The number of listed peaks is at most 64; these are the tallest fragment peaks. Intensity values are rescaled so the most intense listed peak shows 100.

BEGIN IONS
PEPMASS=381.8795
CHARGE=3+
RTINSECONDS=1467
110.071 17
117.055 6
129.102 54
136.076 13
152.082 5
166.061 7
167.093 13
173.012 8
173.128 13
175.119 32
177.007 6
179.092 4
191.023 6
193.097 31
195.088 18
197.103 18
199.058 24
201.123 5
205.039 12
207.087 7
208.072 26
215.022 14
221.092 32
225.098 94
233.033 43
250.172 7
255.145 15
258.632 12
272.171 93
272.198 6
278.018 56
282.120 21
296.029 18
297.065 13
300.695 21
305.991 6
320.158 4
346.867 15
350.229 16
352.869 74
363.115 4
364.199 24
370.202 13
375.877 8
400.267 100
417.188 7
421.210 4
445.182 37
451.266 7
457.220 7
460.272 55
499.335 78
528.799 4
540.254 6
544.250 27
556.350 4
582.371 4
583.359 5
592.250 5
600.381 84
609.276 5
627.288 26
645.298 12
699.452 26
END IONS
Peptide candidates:
1) SHGYVTVKPR (confidence 0.99)
Modifications: none; Formula: C51H82N16O14; Calculated mass: 1142.6196 Da; Error: -2.6 ppm; Share of listed intensity explained: 72%; Bonds covered: 9 of 9; Source protein: Bifunctional epoxide hydrolase 2 (EPHX2, P34913); Position in protein: 238-247
Peak identities: {"immonium H": 110.071, "immonium Y": 136.076, "int HG-CO": 167.093, "int VT-CO": 173.128, "y1": 175.119, "int GY-CO": 193.097, "int HG": 195.088, "a2": 197.103, "int VT": 201.123, "b2-H2O": 207.087, "int GY": 221.092, "b2": 225.098, "y4(2+)": 250.172, "y2-NH3": 255.145, "y2": 272.171, "b3": 282.120, "y5(2+)": 300.695, "int GYV": 320.158, "y6(2+)": 350.229, "y9(3+)": 352.869, "precursor-H2O(3+)": 375.877, "y3": 400.267, "a4": 417.188, "int GYVT": 421.210, "b4": 445.182, "y8-H2O(2+)": 451.266, "int HGYV": 457.220, "y8(2+)": 460.272, "y4": 499.335, "y9(2+)": 528.799, "b5": 544.250, "y5-H2O": 582.371, "y5-NH3": 583.359, "y5": 600.381, "b6-H2O": 627.288, "b6": 645.298, "y6": 699.452}

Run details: Sample origin: Homo sapiens. The fragmentation method was HCD.